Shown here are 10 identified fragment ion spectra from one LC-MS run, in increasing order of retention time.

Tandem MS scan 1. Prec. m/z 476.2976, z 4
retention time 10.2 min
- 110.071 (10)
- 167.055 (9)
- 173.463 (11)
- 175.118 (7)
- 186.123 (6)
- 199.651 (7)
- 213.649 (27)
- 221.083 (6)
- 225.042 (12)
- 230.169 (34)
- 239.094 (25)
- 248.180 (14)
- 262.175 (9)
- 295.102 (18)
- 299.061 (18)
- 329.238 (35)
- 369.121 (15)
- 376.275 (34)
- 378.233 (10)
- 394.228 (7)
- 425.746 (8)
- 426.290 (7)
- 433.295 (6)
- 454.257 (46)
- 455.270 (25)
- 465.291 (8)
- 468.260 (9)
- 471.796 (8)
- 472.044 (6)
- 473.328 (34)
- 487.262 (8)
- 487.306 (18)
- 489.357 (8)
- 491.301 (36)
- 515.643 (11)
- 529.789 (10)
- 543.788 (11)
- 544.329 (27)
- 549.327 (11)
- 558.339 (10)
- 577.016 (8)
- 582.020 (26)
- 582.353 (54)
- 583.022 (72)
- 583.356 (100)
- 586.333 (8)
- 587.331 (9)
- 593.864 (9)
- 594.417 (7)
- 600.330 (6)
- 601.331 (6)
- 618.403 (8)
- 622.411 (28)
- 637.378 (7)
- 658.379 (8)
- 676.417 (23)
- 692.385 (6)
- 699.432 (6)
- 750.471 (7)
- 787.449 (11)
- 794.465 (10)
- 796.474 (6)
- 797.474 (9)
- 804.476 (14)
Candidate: [TMT6plex]-K[TMT6plex]ASVENVSRPK[TMT6plex]
Assignment confidence: firm, 99%
Ion assignments: 230.169 whole tag; 376.275 y1; 465.291 y6^2; 471.796 precursor-H2O^4; 472.044 precursor-NH3^4; 473.328 y2; 487.306 b5^2; 544.329 b6^2; 593.864 b7^2; 637.378 b8^2; 658.379 y10^2; 699.432 y4-NH3

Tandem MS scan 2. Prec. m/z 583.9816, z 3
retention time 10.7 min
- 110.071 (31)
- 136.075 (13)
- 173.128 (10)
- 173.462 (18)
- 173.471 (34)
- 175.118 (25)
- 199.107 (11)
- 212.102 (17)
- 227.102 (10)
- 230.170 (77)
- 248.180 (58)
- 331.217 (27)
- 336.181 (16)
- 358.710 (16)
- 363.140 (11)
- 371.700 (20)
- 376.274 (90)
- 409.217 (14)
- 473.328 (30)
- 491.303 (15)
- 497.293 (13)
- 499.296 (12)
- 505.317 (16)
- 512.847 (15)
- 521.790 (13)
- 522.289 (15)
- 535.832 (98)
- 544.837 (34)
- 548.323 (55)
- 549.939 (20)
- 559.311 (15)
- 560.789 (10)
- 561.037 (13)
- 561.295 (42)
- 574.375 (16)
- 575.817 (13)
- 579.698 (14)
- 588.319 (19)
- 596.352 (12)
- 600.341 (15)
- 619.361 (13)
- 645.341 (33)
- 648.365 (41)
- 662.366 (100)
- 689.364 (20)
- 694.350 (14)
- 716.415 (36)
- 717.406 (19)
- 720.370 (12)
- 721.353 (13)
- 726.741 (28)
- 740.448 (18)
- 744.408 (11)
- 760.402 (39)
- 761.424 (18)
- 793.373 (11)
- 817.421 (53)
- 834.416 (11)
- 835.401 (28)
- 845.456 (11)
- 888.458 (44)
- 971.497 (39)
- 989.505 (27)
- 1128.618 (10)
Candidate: [TMT6plex]-TQETAGATVNGDK[TMT6plex]
Assignment confidence: firm, 99%
Ion assignments: 230.170 whole tag; 331.217 b1; 376.274 y1; 491.303 y2; 522.289 y9-H2O^2; 548.323 y3; 588.319 b3; 645.341 y4-NH3; 662.366 y4; 689.364 b4; 744.408 y5-NH3; 760.402 b5; 817.421 b6; 845.456 y6-NH3; 888.458 b7; 971.497 b8-H2O; 989.505 b8

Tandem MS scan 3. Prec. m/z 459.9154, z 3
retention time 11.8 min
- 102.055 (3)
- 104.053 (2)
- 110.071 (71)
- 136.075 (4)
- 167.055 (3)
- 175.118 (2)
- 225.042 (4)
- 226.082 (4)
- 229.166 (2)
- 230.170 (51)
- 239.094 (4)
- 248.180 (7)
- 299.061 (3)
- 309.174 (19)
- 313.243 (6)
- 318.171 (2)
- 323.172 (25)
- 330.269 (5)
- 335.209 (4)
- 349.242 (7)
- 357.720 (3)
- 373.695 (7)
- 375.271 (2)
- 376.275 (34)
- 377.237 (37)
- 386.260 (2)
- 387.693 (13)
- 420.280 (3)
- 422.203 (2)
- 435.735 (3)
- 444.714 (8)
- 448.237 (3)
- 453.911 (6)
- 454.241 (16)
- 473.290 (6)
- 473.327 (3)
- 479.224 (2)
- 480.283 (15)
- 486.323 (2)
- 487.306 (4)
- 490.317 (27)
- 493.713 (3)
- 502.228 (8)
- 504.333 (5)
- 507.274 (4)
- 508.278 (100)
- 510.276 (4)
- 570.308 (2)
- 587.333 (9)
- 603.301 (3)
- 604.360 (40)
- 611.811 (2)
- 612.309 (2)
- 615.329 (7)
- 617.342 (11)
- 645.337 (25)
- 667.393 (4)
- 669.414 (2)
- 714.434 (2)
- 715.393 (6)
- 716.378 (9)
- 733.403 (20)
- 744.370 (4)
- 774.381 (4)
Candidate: [TMT6plex]-FMHENNK[TMT6plex]
Assignment confidence: firm, 99%
Ion assignments: 102.055 E immonium; 104.053 M immonium; 110.071 H immonium; 230.170 whole tag; 323.172 b3^2; 349.242 a1; 376.275 y1; 377.237 b1; 387.693 b4^2; 435.735 y5^2; 444.714 b5^2; 453.911 precursor-H2O^3; 454.241 precursor-NH3^3; 473.290 y2-NH3; 480.283 a2; 490.317 y2; 508.278 b2; 587.333 y3-NH3; 604.360 y3; 617.342 a3; 645.337 b3; 715.393 y4-H2O; 716.378 y4-NH3; 733.403 y4; 774.381 b4

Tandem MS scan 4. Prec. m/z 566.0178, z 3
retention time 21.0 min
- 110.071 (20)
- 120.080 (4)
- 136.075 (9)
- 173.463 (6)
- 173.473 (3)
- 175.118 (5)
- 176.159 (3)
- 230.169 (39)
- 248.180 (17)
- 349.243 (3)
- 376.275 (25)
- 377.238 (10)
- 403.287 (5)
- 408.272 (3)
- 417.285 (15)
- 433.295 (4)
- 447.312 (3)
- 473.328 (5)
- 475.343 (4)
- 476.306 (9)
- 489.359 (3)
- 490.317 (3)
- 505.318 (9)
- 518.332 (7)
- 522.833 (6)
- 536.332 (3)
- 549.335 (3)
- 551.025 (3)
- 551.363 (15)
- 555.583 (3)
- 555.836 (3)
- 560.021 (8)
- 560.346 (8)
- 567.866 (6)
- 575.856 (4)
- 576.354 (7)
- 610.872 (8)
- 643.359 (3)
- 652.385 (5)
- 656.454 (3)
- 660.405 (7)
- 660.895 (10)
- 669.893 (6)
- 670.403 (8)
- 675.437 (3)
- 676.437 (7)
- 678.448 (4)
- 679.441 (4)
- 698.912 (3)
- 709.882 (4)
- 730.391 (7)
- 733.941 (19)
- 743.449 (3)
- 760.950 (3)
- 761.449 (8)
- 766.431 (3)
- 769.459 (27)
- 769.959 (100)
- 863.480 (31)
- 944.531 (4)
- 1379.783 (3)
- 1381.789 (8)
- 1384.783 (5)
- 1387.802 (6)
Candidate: [TMT6plex]-FVK[TMT6plex]PNFEK[TMT6plex]
Assignment confidence: firm, 99%
Ion assignments: 120.080 F immonium; 230.169 whole tag; 349.243 a1; 376.275 y1; 377.238 b1; 417.285 b3^2; 476.306 b2; 505.318 y2; 522.833 b5^2; 560.346 precursor-NH3^3; 610.872 y6^2; 652.385 y3; 660.405 y7^2; 766.431 y4; 863.480 y5

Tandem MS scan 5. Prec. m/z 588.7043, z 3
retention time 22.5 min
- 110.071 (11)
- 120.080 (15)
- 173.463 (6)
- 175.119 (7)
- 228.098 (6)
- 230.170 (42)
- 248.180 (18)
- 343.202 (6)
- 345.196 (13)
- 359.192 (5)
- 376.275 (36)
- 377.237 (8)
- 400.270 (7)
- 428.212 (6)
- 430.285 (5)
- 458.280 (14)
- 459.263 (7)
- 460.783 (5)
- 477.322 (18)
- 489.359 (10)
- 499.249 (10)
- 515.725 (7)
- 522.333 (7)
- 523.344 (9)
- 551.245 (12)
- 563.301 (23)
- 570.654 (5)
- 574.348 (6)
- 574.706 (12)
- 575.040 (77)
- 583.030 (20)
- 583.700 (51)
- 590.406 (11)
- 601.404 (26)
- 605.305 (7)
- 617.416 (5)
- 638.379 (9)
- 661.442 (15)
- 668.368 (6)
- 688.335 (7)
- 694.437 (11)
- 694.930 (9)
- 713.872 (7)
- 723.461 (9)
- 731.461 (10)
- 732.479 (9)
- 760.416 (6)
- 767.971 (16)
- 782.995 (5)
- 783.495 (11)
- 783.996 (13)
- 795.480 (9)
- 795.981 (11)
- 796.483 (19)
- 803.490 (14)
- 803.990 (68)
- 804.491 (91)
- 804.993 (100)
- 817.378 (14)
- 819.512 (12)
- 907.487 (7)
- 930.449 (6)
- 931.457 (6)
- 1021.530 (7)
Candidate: [TMT6plex]-FADK[TMT6plex]INQLK[TMT6plex]
Assignment confidence: firm, 99%
Ion assignments: 120.080 F immonium; 230.170 whole tag; 376.275 y1; 377.237 b1; 460.783 b4^2; 489.359 y2; 563.301 b3; 574.348 b6^2; 583.030 precursor-NH3^3; 601.404 y6^2; 617.416 y3; 638.379 b7^2; 694.437 y8^2; 731.461 y4

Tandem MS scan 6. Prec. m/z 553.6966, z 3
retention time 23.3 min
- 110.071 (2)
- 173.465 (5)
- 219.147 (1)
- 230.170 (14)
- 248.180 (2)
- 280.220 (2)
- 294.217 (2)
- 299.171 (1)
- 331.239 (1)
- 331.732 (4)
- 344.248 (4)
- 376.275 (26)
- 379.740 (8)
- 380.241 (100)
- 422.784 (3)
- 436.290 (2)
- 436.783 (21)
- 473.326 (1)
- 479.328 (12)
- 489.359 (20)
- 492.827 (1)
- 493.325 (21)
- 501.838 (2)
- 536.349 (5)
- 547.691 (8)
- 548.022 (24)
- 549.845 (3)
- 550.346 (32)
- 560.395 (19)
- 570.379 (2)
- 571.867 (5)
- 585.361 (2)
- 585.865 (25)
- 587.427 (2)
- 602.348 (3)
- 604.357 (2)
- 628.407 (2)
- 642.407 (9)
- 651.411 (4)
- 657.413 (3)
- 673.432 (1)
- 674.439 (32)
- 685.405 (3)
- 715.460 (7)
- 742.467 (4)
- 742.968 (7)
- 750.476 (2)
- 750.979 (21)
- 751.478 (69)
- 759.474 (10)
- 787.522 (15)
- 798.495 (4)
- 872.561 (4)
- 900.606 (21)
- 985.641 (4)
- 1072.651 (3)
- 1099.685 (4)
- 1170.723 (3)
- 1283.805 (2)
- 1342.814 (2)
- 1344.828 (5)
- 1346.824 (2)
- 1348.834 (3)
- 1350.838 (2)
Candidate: [TMT6plex]-K[TMT6plex]GDILNALK[TMT6plex]
Assignment confidence: firm, 99%
Ion assignments: 230.170 whole tag; 294.217 b1^2; 299.171 internal LNA; 376.275 y1; 380.241 b3^2; 436.783 b4^2; 489.359 y2; 493.325 b5^2; 547.691 precursor-H2O^3; 548.022 precursor-NH3^3; 550.346 b6^2; 560.395 y3; 585.865 b7^2; 587.427 b1; 642.407 b8^2; 657.413 y4-NH3; 674.439 y4; 759.474 b3; 787.522 y5; 872.561 b4; 900.606 y6; 985.641 b5; 1072.651 y8; 1099.685 b6; 1170.723 b7; 1283.805 b8

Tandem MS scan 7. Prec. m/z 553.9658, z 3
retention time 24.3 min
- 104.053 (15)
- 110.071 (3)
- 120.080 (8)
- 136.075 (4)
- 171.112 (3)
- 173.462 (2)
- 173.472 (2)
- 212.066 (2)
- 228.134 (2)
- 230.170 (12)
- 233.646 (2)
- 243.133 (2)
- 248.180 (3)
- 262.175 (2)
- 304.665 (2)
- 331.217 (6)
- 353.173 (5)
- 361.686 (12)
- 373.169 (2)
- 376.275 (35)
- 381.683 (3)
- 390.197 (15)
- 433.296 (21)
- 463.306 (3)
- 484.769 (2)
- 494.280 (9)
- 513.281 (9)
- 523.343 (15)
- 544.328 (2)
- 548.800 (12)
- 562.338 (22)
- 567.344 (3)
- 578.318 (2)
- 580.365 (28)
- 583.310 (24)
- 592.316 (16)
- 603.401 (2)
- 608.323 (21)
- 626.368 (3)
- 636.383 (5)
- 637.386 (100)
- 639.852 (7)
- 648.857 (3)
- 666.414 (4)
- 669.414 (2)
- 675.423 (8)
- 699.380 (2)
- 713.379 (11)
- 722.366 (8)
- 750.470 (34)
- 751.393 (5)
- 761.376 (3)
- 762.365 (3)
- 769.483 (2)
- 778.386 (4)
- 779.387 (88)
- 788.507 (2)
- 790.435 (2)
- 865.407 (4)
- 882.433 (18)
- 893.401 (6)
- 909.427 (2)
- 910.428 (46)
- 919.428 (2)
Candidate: [TMT6plex]-TYNNGMLGGFK[TMT6plex]
Assignment confidence: firm, 99%
Ion assignments: 104.053 M immonium; 120.080 F immonium; 136.075 Y immonium; 171.112 internal LG; 228.134 internal LGG; 230.170 whole tag; 262.175 y2^2; 331.217 b1; 376.275 y1; 494.280 b2; 523.343 y2; 580.365 y3; 608.323 b3; 637.386 y4; 722.366 b4; 750.470 y5; 751.393 a5; 761.376 b5-H2O; 762.365 b5-NH3; 779.387 b5; 882.433 a6; 893.401 b6-NH3; 910.428 b6

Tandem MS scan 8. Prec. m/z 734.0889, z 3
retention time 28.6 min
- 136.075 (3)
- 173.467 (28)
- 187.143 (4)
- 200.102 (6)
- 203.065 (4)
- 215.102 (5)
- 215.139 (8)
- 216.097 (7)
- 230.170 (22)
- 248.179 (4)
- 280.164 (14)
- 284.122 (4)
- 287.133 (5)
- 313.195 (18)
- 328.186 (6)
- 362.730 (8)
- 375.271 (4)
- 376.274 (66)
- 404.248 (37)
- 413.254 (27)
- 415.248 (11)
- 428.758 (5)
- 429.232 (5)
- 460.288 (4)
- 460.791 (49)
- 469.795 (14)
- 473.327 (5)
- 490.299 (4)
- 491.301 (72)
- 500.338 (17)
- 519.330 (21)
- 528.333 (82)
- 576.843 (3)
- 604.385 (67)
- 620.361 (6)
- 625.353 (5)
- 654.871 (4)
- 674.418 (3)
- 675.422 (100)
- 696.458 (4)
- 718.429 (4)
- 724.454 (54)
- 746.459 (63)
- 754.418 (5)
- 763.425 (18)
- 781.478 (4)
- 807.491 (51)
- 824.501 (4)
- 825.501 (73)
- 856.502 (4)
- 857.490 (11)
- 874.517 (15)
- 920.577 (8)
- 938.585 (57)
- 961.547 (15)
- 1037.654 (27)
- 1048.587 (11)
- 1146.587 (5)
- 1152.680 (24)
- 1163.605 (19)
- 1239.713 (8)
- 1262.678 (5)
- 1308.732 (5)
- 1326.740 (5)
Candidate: [TMT6plex]-ANIPVTLVDSSQAALDK[TMT6plex]
Assignment confidence: firm, 99%
Ion assignments: 187.143 internal TL-CO; 200.102 internal QA; 203.065 internal DS; 215.102 internal VD; 215.139 internal TL; 216.097 internal SQ; 230.170 whole tag; 287.133 internal SQA; 328.186 internal LVD; 376.274 y1; 415.248 b2; 428.758 y6-H2O^2; 429.232 internal TLVD; 491.301 y2; 500.338 a3; 528.333 b3; 604.385 y3; 625.353 internal PVTLVD; 675.422 y4; 696.458 a5; 724.454 b5; 746.459 y5; 807.491 b6-H2O; 825.501 b6; 856.502 y6-H2O; 857.490 y6-NH3; 874.517 y6; 920.577 b7-H2O; 938.585 b7; 961.547 y7; 1037.654 b8; 1048.587 y8; 1146.587 y9-NH3; 1152.680 b9; 1163.605 y9; 1239.713 b10; 1262.678 y10; 1308.732 b11-H2O; 1326.740 b11

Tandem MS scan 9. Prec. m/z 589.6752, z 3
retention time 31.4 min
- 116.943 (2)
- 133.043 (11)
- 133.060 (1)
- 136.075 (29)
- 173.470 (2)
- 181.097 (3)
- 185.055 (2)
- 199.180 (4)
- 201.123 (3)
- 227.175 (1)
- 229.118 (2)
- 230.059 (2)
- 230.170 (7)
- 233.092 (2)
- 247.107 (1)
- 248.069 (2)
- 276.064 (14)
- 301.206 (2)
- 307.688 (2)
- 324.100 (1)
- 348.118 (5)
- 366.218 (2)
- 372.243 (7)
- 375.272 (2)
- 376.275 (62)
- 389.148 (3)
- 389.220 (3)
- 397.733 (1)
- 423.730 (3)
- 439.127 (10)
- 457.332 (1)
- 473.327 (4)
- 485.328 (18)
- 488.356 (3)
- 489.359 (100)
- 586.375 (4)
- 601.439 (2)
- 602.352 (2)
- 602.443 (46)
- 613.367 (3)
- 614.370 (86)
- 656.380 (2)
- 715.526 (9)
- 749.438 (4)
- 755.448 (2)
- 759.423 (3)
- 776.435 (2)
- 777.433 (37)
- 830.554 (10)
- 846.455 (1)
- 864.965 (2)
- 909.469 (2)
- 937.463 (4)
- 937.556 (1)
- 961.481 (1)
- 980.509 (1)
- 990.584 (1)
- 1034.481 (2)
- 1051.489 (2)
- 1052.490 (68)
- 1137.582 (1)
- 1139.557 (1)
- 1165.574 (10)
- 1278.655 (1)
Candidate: [TMT6plex]-AALEYC[Carbamidomethyl]DLLLK[TMT6plex]
Assignment confidence: firm, 99%
Ion assignments: 133.043 C(cam) immonium; 136.075 Y immonium; 199.180 internal LL-CO; 201.123 internal DL-CO; 227.175 internal LL; 229.118 internal DL; 230.170 whole tag; 248.069 internal C[Carbamidomethyl]D-CO; 276.064 internal C[Carbamidomethyl]D; 301.206 b1; 324.100 internal YC[Carbamidomethyl]; 372.243 b2; 376.275 y1; 389.148 internal C[Carbamidomethyl]DL; 439.127 internal YC[Carbamidomethyl]D; 457.332 a3; 485.328 b3; 489.359 y2; 586.375 a4; 602.443 y3; 614.370 b4; 715.526 y4; 749.438 a5; 759.423 b5-H2O; 777.433 b5; 830.554 y5; 909.469 a6; 937.463 b6; 990.584 y6; 1034.481 b7-H2O; 1052.490 b7; 1137.582 a8; 1165.574 b8; 1278.655 b9

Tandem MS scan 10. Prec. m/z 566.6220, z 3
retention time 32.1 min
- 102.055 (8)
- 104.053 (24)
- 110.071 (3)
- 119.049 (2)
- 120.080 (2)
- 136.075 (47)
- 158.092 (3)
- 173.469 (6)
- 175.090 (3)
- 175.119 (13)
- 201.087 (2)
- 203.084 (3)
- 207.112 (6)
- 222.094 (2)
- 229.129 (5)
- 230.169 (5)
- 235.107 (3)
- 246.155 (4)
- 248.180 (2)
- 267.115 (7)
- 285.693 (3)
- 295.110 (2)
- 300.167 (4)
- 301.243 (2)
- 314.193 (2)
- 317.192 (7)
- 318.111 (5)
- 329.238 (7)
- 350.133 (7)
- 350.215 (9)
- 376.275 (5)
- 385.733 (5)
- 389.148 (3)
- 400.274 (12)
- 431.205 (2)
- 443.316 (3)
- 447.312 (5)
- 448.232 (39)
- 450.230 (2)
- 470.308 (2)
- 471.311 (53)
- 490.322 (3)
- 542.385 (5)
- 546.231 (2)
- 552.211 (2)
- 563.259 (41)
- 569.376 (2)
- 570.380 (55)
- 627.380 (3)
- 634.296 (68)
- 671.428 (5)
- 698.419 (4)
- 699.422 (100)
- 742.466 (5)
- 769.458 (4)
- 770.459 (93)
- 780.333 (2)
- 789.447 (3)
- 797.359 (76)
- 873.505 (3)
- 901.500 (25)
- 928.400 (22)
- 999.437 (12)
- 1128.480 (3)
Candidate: [TMT6plex]-VAAVEAMYADMAAR
Assignment confidence: firm, 99%
Ion assignments: 102.055 E immonium; 104.053 M immonium; 136.075 Y immonium; 158.092 y1-NH3; 175.090 internal AM-CO; 175.119 y1; 201.087 internal EA; 203.084 internal AM; 207.112 internal YA-CO; 229.129 y2-NH3; 230.169 whole tag; 235.107 internal YA; 246.155 y2; 267.115 internal MY-CO; 295.110 internal MY; 300.167 y3-NH3; 301.243 a1; 317.192 y3; 318.111 internal ADM; 329.238 b1; 350.133 internal YAD; 389.148 internal ADMA; 400.274 b2; 431.205 y4-NH3; 443.316 a3; 448.232 y4; 471.311 b3; 542.385 a4; 546.231 y5-NH3; 563.259 y5; 570.380 b4; 634.296 y6; 671.428 a5; 699.422 b5; 742.466 a6; 770.459 b6; 780.333 y7-NH3; 797.359 y7; 873.505 a7; 901.500 b7; 928.400 y8; 999.437 y9; 1128.480 y10

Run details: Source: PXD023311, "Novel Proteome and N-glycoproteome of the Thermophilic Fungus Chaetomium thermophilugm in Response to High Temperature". Sampled organism(s): Thermochaetoides thermophila. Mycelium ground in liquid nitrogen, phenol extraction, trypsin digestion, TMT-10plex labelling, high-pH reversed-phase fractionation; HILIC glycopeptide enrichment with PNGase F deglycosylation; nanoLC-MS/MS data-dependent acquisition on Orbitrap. Sample details: strain: CGMCC 3.17990; material: mycelium; medium: CCM medium; time: 3 days growth; temperature: 30, 50 and 55 °C mixed in one TMT set; fraction: 6. The protease used was trypsin. Acquisition: HCD on Q Exactive Plus.